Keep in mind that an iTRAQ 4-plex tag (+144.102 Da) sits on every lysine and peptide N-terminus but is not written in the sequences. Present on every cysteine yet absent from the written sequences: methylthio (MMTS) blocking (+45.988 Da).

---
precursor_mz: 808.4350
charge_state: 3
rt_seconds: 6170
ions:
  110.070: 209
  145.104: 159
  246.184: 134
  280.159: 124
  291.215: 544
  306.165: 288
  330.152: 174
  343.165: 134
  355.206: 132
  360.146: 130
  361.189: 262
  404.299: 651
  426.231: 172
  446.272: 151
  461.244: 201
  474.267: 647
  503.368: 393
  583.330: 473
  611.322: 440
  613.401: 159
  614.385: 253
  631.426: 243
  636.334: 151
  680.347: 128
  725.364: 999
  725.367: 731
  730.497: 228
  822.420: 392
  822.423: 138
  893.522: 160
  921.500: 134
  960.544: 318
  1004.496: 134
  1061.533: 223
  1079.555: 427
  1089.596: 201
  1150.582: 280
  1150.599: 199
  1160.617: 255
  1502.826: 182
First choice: ESLHNPVTGALAEDDVQVIK
Probability correct: 99%
Competing matches: none in contention
Mods: only the fixed ones
Formula: C100[13C]6H175N27[15N]2O35
Bonds covered: 16 of 19
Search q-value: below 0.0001
From protein: Sulfite reductase [NADPH] hemoprotein beta-component (cysI, B5EQW2)
Observed mass: 2422.283 Da
Residues whose order the peaks leave open: E1-S2, T8-G9
Peaks accounted for:
110.070  immonium H
291.215  y1
306.165  b4^2+
361.189  b2
404.299  y2
446.272  a3
461.244  b7^2+
474.267  b3
503.368  y3
583.330  a4
611.322  b4
631.426  y4
725.367  b5
730.497  y5
822.423  b6
921.500  b7
960.544  y7
1061.533  b9-18
1079.555  b9
1089.596  y8
1150.599  b10
1160.617  y9
1502.826  y13

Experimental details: Sample from Acidithiobacillus ferrooxidans ATCC 53993. Sample details: strain: ATCC 53993; material: cells; itraq mix: control (114), adapted to 100 mM CdSO4 (115), 60 min shock in 75 mM CdSO4 (116). Enzyme used for proteolysis: trypsin. Instrument: TripleTOF 5600.